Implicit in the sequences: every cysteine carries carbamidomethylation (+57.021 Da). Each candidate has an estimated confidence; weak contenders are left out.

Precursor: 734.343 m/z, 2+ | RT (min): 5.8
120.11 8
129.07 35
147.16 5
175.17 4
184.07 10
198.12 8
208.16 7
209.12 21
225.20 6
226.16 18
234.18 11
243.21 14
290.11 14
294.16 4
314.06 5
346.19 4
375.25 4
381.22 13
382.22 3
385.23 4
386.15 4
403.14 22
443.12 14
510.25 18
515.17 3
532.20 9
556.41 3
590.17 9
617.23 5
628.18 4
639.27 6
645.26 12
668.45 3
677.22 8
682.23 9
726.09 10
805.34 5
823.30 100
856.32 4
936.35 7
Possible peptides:
* NKCEIPSEEFSK (prob. 99%)
Elemental formula: C62H98N16O23S | Matched intensity: 71% | Cleavages seen: 10 of 11 | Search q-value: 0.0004 | Neutral mass: 1466.671 Da | Residues whose order the peaks leave open: P6-S7
Ion assignments:
F immonium: 120.11
y1-H2O: 129.07
y1: 147.16
b2-H2O: 225.20
b2-NH3: 226.16
y2: 234.18
b2: 243.21
a3: 375.25
y3: 381.22
y3 iso1: 382.22
b3-H2O: 385.23
b3-NH3: 386.15
b3: 403.14
y4: 510.25
b4-NH3: 515.17
b4: 532.20
a5: 617.23
b5-NH3: 628.18
y5: 639.27
b5: 645.26
y11++: 677.22
y7-H2O: 805.34
y7: 823.30
y8: 936.35

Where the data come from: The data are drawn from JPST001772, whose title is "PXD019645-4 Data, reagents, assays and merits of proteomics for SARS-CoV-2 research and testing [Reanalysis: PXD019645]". Spectral libraries for DIA and PRM assays of viral proteins were also generated. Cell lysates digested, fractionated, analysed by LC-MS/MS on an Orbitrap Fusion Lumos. The protease used was trypsin. What were the spectra measured on? Orbitrap Fusion Lumos. Fragment m/z values are accurate only to about 0.5.